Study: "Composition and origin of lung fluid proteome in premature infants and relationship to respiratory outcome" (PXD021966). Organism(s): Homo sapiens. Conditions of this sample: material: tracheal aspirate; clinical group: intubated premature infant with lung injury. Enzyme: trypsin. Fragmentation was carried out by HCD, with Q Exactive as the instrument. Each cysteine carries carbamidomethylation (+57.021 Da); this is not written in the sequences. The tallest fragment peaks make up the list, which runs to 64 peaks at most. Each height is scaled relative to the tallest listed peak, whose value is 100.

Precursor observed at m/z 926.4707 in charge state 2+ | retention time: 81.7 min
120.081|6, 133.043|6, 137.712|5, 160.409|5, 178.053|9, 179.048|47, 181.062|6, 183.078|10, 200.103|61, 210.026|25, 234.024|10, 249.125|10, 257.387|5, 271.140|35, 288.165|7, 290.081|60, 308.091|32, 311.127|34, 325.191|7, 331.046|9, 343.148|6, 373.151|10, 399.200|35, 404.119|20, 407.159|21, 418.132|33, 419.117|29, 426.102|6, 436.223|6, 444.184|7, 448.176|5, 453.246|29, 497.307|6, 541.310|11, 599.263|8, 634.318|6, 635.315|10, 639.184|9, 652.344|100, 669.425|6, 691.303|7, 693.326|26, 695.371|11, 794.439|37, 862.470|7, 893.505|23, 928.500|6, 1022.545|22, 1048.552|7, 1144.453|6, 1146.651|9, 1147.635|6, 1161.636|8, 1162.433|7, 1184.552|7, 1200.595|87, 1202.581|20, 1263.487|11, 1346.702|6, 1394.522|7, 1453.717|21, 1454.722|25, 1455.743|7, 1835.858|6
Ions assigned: 179.048 is y1 +C; 308.091 is y2 +E; 407.159 is y3 +V; 691.303 is y6 +GQV; 1200.595 is y11; 1453.717 is y14 +PGV; 200.103 is b2 +AQ; 271.140 is b3 +A; 399.200 is b4 +Q; 652.344 is b7 +PGV; 862.470 is b9 +PL; 1048.552 is b11 +GE; 1161.636 is b12 +L; 1346.702 is b14 +GQ; 290.081 is y2-H2O; 183.078 is b2-NH3; 634.318 is b7-H2O; 635.315 is b7-NH3; 133.043 is imm(C(cam)); 1454.722 is y14 M+1
Interpretation: AQAQPGVPLGELGQVVEC [99%]
Mods: only the fixed ones
Elemental formula: C79H130N22O27S
Theoretical neutral mass: 1850.9196 Da
Mass error: +3.9 ppm
Matched intensity: 52%
Cleavages seen: 11 of 17
From protein: Mucin-5B (MUC5B, Q9HC84)
Residues: 4176-4193
Taxon: Homo sapiens
Measured neutral mass: 1850.927 Da